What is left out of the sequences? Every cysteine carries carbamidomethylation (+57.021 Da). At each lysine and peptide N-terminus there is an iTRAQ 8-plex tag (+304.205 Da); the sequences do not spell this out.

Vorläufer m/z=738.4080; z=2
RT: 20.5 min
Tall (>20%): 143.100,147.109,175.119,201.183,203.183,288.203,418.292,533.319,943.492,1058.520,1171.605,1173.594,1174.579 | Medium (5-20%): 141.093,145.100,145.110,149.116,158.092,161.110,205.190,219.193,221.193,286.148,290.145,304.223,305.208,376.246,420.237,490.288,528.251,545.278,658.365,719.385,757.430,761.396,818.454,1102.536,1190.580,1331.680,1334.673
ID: IDGEVINQQR (confident, 99%)
PTMs: only the fixed ones
Theoretical neutral mass: 1474.8047 Da
Precursor error: -2.2 ppm
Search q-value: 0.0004
Protein: Heat shock protein 90 (htpG, B0JQV2)
Protein positions: 205-214
Taxon: Microcystis aeruginosa
Order taken from the database: G3-E4, N7-Q9
Peak labels: 175.119 y1; 545.278 y4; 658.365 y5; 757.430 y6; 943.492 y8; 1058.520 y9; 418.292 b1; 533.319 b2; 719.385 b4; 818.454 b5; 158.092 y1-NH3; 286.148 y2-NH3; 528.251 y4-NH3

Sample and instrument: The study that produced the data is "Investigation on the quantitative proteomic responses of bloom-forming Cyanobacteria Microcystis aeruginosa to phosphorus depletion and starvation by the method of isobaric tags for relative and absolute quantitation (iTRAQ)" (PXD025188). Sample species: Microcystis aeruginosa. Sample conditions: strain: FACHB-905; material: cells; medium: BG-11 with varied phosphorus; time: 7 days; mixed conditions: phosphorus 5.4 mg/L (2 replicates), 0.054 mg/L (3 replicates), 0 mg/L (3 replicates); fraction: SCX fraction 5. The digestion used trypsin. Instrument used: Q Exactive HF. Fragmentation used: HCD.